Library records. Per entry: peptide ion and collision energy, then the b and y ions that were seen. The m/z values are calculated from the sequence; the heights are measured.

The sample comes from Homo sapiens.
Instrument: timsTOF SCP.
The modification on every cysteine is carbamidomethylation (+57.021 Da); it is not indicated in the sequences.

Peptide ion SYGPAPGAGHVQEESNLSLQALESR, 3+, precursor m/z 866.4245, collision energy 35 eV
> 308.1241 52 [b3]
> 352.1903 58 [y6^2+]
> 391.1936 54 [y3]
> 476.2140 92 [b5]
> 504.2776 56 [y4]
> 575.3148 45 [y5]
> 626.2913 50 [b13^2+]
> 630.2882 39 [b7]
> 690.8126 61 [b14^2+]
> 701.3253 42 [b8]
> 703.3734 100 [y6]
> 734.3286 54 [b15^2+]
> 758.3468 75 [b9]
> 791.3500 41 [b16^2+]
> 816.4574 31 [y7]
> 847.8921 46 [b17^2+]
> 891.4081 54 [b18^2+]
> 895.4057 21 [b10]
> 903.4894 60 [y8]
> 947.9501 44 [b19^2+]
> 948.9741 34 [y17^2+]
> 1011.9794 68 [b20^2+]
> 1013.0034 36 [y19^2+]
> 1016.5735 42 [y9]
> 1061.5298 37 [y20^2+]
> 1174.0854 27 [y23^2+]

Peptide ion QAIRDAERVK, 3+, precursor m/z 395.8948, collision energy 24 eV
> 246.1812 26 [y2]
> 301.6847 56 [y5^2+]
> 402.2823 45 [y3]
> 437.2487 91 [y7^2+]
> 470.7516 58 [b8^2+]
> 493.7907 71 [y8^2+]
> 520.2858 65 [b9^2+]
> 529.3093 64 [y9^2+]
> 531.3250 100 [y4]
> 584.3151 10 [b5]
> 602.3621 33 [y5]
> 717.3890 21 [y6]
> 784.3948 45 [b7]

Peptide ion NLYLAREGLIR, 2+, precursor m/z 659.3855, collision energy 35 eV
> 391.1976 81 [b3]
> 458.3085 100 [y4]
> 504.2816 62 [b4]
> 587.3511 42 [y5]
> 731.4199 41 [b6]
> 860.4625 45 [b7]
> 1030.5680 55 [b9]
> 1143.6521 48 [b10]

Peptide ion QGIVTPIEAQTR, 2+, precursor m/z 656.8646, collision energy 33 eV
> 299.1714 88 [b3]
> 475.2623 34 [y4]
> 499.2875 88 [b5]
> 604.3049 63 [y5]
> 709.4243 34 [b7]
> 717.3890 55 [y6]
> 814.4418 73 [y7]
> 915.4894 100 [y8]
> 1014.5579 28 [y9]

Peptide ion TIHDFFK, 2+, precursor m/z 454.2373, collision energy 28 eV
> 352.1979 66 [b3]
> 441.2496 20 [y3]
> 467.2249 100 [b4]
> 556.2766 70 [y4]
> 614.2933 46 [b5]
> 693.3355 68 [y5]
> 761.3617 80 [b6]

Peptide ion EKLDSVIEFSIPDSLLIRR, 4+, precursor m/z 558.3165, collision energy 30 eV
> 331.2201 23 [y2]
> 379.2558 72 [y6^2+]
> 457.7451 64 [b8^2+]
> 485.2956 75 [y8^2+]
> 486.2558 31 [b4]
> 541.8376 55 [y9^2+]
> 573.2878 55 [b5]
> 585.3537 62 [y10^2+]
> 658.8879 100 [y11^2+]
> 672.3563 34 [b6]
> 723.4092 55 [y12^2+]
> 779.9512 71 [y13^2+]
> 785.4404 60 [b7]
> 914.4829 47 [b8]
> 969.5840 29 [y8]

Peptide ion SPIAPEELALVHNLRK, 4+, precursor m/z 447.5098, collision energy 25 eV
> 369.2133 28 [b4]
> 383.7378 56 [y6^2+]
> 466.2660 100 [b5]
> 475.7983 78 [y8^2+]
> 532.3404 76 [y9^2+]
> 595.3086 36 [b6]
> 667.3998 68 [y5]
> 724.3512 41 [b7]
> 1120.6249 5 [b11]

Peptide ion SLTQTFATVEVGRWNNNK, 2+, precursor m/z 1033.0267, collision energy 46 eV
> 489.2416 62 [y4]
> 531.2773 75 [b5]
> 675.3209 78 [y5]
> 678.3457 49 [b6]
> 749.3828 100 [b7]
> 888.4435 100 [y7]
> 987.5119 41 [y8]
> 1215.6229 61 [y10]

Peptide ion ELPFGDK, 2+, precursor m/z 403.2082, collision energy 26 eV
> 262.1397 100 [y2]
> 319.1612 82 [y3]
> 466.2296 55 [y4]
> 563.2824 49 [y5]
> 676.3665 79 [y6]

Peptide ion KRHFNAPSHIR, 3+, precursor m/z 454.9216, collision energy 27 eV
> 512.2939 79 [y4]
> 609.3467 94 [y5]
> 680.3839 100 [y6]
> 683.3736 87 [b5]
> 754.4107 70 [b6]
> 794.4268 62 [y7]

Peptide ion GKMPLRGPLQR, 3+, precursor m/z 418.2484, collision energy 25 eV
> 317.1642 19 [b3]
> 416.2616 11 [y3]
> 419.2418 29 [b8^2+]
> 468.7905 100 [y8^2+]
> 513.3143 15 [y4]
> 534.3108 31 [y9^2+]
> 539.8131 8 [b10^2+]
> 570.3358 16 [y5]
> 683.4021 20 [b6]
> 839.5210 20 [y7]

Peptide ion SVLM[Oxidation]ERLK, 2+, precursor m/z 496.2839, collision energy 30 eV
> 300.1918 71 [b3]
> 416.2980 91 [y3]
> 545.3406 46 [y4]
> 692.3760 45 [y5]
> 732.3709 63 [b6]
> 805.4600 100 [y6]
> 845.4550 41 [b7]

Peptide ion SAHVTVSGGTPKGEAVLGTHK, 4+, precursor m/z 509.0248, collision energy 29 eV
> 284.1717 53 [y2]
> 385.2194 62 [y3]
> 442.2408 65 [y4]
> 496.2514 62 [b5]
> 520.2984 51 [y10^2+]
> 555.3250 81 [y5]
> 568.8248 50 [y11^2+]
> 590.3094 52 [b13^2+]
> 595.3198 49 [b6]
> 654.3933 24 [y6]
> 654.8307 100 [b14^2+]
> 676.3701 47 [y14^2+]
> 682.3519 48 [b7]
> 690.3493 76 [b15^2+]
> 719.8860 40 [y15^2+]
> 739.3734 65 [b8]
> 739.8835 29 [b16^2+]
> 769.4203 41 [y16^2+]
> 796.3948 50 [b9]
> 819.9441 45 [y17^2+]
> 897.4424 5 [b10]
> 911.4945 16 [y9]
> 1136.6422 55 [y11]

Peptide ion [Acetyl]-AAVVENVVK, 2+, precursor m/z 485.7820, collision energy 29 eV
> 383.2289 100 [b4]
> 459.2926 76 [y4]
> 588.3351 98 [y5]
> 687.4036 87 [y6]
> 786.4720 80 [y7]
> 857.5091 40 [y8]